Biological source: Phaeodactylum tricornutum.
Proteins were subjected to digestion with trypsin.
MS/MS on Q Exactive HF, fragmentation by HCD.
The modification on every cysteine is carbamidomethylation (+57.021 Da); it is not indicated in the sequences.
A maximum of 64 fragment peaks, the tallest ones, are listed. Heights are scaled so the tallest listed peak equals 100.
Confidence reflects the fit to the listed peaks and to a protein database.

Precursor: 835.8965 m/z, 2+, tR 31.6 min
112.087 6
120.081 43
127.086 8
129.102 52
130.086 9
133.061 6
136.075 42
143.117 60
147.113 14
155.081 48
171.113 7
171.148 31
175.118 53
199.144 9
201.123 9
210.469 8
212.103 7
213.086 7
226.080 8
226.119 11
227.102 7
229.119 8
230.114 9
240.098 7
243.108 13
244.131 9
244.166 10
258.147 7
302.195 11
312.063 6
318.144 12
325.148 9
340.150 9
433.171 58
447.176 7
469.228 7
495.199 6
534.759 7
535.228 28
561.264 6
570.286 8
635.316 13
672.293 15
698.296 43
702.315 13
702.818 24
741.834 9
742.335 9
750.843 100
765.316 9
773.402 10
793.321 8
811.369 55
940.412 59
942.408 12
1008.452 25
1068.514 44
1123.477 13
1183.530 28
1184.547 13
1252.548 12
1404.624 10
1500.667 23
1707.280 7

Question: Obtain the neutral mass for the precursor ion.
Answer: The expression (m/z − 1.00728) × 2 evaluates to 1669.778 Da.

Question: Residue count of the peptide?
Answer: The peptide has 14 residues.

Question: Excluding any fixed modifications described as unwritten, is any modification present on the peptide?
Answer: No reportable modification.

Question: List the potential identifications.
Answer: AVPGYDKELYACER (0.99)

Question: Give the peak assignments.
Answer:
175.118  y1
535.228  y4
698.296  y5
811.369  y6
940.412  y7
1068.514  y8
534.759  y8 2+
1183.530  y9
702.315  y11 2+
1500.667  y12
750.843  y12 2+
171.113  b2
741.834  y12-H2O 2+
742.335  y12-NH3 2+
143.117  a2
127.086  int(PG-CO)
155.081  int(PG)
244.131  int(DK)
318.144  int(PGY)
433.171  int(PGYD)
561.264  int(PGYDK)
112.087  immonium R-NH3
136.075  immonium Y

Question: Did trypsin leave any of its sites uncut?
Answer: Missed sites: 1, after K7.

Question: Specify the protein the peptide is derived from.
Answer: Prolyl endopeptidase (PHATRDRAFT_24161, B7GEE0), residues 533 to 546.

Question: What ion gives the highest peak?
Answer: The peak at m/z 750.843 belongs to y12 2+, i.e. the last 12 residues (PGYDKELYACER), charge 2+.

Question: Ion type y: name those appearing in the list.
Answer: y1, y4, y5, y6, y7, y8, y9, y11 and y12.